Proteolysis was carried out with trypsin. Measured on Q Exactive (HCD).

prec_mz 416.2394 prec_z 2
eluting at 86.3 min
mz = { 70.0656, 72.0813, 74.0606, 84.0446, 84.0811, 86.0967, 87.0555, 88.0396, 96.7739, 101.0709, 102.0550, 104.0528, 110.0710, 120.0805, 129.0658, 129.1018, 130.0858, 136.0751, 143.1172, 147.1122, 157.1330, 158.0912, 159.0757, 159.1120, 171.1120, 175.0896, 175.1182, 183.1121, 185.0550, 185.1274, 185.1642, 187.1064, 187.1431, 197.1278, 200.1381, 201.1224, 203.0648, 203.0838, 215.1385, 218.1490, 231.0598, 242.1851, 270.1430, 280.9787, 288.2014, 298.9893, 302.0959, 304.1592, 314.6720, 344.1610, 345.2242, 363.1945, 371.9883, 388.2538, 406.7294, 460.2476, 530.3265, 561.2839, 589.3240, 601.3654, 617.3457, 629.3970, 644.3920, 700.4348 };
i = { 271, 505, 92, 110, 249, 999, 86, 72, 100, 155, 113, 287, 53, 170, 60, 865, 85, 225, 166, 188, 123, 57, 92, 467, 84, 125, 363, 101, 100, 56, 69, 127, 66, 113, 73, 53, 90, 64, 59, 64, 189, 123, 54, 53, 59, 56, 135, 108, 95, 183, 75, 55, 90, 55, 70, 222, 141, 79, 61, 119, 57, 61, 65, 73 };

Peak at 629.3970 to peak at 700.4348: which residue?
The residue mass of alanine (A) is 71.0371, which matches the gap of 71.0378.

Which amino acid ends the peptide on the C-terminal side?
That is lysine (K).

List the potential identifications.
MAQILQK
Confidence in the match: 0.98

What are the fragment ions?
84.04  Imm-Q-NH3
84.08  Imm-K-NH3
86.10  Imm-L/I
101.07  Imm-Q
104.05  Imm-M
129.10  y_1-H2O
130.09  y_1-NH3
147.11  y_1
175.09  a_2
203.08  b_2
388.25  y_3
629.40  y_5
700.43  y_6

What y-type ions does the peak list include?
y1, y3, y5 and y6.